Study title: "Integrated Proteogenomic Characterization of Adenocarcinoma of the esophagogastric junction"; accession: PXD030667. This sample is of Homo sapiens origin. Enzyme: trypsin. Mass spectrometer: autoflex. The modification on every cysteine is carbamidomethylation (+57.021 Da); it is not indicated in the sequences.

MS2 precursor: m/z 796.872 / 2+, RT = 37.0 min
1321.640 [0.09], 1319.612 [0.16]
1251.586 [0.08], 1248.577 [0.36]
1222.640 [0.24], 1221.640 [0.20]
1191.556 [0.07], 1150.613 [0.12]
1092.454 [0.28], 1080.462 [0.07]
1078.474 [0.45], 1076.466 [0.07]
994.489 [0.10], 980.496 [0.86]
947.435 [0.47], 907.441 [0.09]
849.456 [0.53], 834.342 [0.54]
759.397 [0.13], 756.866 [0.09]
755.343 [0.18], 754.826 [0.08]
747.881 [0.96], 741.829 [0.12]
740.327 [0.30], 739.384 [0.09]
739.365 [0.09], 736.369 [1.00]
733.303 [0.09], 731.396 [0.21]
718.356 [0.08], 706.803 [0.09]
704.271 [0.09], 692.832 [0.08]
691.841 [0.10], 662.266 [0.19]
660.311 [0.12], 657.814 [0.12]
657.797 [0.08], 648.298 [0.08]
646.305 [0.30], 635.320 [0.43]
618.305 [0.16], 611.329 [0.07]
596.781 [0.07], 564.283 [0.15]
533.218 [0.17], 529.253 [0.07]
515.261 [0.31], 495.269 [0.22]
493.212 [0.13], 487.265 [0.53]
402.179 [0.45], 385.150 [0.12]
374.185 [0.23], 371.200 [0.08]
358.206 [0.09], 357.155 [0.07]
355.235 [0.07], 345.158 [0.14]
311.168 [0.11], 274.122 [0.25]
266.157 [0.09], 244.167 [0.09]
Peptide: LCAGIMITAS[+79.9663]HNPK, probability 0.99
Monoisotopic mass: 1591.7252 Da
Matched intensity: 76%
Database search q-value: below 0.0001
Protein match: Phosphopentomutase (PGM2, Q96G03)
Position in protein: 156-169
Measured neutral mass: 1591.729 Da
Fragment annotation: 244.17 y2; 358.21 y3; 495.27 y4; 662.27 y5; 733.30 y6; 834.34 y7; 947.44 y8; 1078.47 y9; 1191.56 y10; 1248.58 y11; 1319.61 y12; 660.31 y12^2; 740.33 y13^2; 274.12 b2; 345.16 b3; 402.18 b4; 515.26 b5; 646.31 b6; 564.28 y5-H3PO4; 635.32 y6-H3PO4; 736.37 y7-H3PO4; 849.46 y8-H3PO4; 980.50 y9-H3PO4; 1150.61 y11-H3PO4; 1221.64 y12-H3PO4; 611.33 y12-H3PO4^2; 1080.46 b10-H2O; 1251.59 b12-H3PO4; 374.19 a4; 487.27 a5; 618.31 a6; 747.88 precursor-H3PO4^2; 1222.64 y12-H3PO4+i